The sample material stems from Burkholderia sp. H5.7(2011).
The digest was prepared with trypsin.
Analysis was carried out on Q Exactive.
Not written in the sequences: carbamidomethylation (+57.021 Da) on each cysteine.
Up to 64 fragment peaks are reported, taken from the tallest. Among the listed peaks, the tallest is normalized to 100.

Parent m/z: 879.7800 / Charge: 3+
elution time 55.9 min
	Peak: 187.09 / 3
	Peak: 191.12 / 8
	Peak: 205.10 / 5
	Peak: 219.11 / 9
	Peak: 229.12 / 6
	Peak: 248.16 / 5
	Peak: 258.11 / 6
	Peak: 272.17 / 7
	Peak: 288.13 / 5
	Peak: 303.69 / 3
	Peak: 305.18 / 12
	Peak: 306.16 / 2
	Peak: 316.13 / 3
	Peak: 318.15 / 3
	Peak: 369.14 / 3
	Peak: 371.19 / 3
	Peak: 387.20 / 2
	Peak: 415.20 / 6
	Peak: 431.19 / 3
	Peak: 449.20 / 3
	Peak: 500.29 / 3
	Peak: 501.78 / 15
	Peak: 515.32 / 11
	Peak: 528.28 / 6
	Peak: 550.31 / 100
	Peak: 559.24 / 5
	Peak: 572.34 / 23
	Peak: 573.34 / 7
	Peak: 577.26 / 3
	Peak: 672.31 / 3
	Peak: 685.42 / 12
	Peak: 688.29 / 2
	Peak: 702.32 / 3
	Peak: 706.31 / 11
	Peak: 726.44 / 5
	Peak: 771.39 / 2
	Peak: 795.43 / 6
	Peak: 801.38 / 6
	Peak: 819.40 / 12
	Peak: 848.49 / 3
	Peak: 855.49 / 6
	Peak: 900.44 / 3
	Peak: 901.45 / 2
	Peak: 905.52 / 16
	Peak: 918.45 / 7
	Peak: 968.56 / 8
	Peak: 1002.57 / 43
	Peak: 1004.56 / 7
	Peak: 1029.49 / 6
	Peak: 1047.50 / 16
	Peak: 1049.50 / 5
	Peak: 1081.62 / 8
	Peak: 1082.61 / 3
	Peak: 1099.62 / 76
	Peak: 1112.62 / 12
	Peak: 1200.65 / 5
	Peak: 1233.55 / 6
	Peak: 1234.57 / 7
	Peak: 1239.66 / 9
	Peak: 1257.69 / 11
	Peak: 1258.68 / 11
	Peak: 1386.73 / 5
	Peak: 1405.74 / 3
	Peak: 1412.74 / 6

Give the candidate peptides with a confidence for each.
FATEQEIVEWFGTPPGYLGPIGTK
Assignment confidence: 99%

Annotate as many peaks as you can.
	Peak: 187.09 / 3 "?"
	Peak: 191.12 / 8 "a(2)"
	Peak: 205.10 / 5 "int(FG)"
	Peak: 219.11 / 9 "b(2)"
	Peak: 229.12 / 6 "int(VE)"
	Peak: 248.16 / 5 "y(2)"
	Peak: 258.11 / 6 "int(EQ)"
	Peak: 272.17 / 7 "?"
	Peak: 288.13 / 5 "int(EW-CO)"
	Peak: 303.69 / 3 "?"
	Peak: 305.18 / 12 "y(3)"
	Peak: 306.16 / 2 "?"
	Peak: 316.13 / 3 "int(EW)"
	Peak: 318.15 / 3 "int(PGY)"
	Peak: 369.14 / 3 "?"
	Peak: 371.19 / 3 "int(QEI)"
	Peak: 387.20 / 2 "?"
	Peak: 415.20 / 6 "int(VEW)"
	Peak: 431.19 / 3 "b(4)-H2O"
	Peak: 449.20 / 3 "b(4)"
	Peak: 500.29 / 3 "?"
	Peak: 501.78 / 15 "y(10)^2"
	Peak: 515.32 / 11 "y(5)"
	Peak: 528.28 / 6 "int(IVEW)"
	Peak: 550.31 / 100 "y(11)^2"
	Peak: 559.24 / 5 "b(5)-H2O"
	Peak: 572.34 / 23 "y(6)"
	Peak: 573.34 / 7 "?"
	Peak: 577.26 / 3 "b(5)"
	Peak: 672.31 / 3 "?"
	Peak: 685.42 / 12 "y(7)"
	Peak: 688.29 / 2 "b(6)-H2O"
	Peak: 702.32 / 3 "?"
	Peak: 706.31 / 11 "b(6)"
	Peak: 726.44 / 5 "?"
	Peak: 771.39 / 2 "?"
	Peak: 795.43 / 6 "?"
	Peak: 801.38 / 6 "b(7)-H2O"
	Peak: 819.40 / 12 "b(7)"
	Peak: 848.49 / 3 "y(8)"
	Peak: 855.49 / 6 "?"
	Peak: 900.44 / 3 "b(8)-H2O"
	Peak: 901.45 / 2 "y(17)-NH3^2"
	Peak: 905.52 / 16 "y(9)"
	Peak: 918.45 / 7 "b(8)"
	Peak: 968.56 / 8 "?"
	Peak: 1002.57 / 43 "y(10)"
	Peak: 1004.56 / 7 "?"
	Peak: 1029.49 / 6 "b(9)-H2O"
	Peak: 1047.50 / 16 "b(9)"
	Peak: 1049.50 / 5 "?"
	Peak: 1081.62 / 8 "y(11)-H2O"
	Peak: 1082.61 / 3 "?"
	Peak: 1099.62 / 76 "y(11)"
	Peak: 1112.62 / 12 "?"
	Peak: 1200.65 / 5 "y(12)"
	Peak: 1233.55 / 6 "?"
	Peak: 1234.57 / 7 "?"
	Peak: 1239.66 / 9 "y(13)-H2O"
	Peak: 1257.69 / 11 "y(13)"
	Peak: 1258.68 / 11 "?"
	Peak: 1386.73 / 5 "y(14)-H2O"
	Peak: 1405.74 / 3 "?"
	Peak: 1412.74 / 6 "?"

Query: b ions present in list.
b2, b4, b5, b6, b7, b8 and b9.

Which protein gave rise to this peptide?
Proline--tRNA ligase (proS, A0AB74DBM3, Burkholderia ubonensis), residues 321 to 344.

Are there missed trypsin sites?
No missed sites.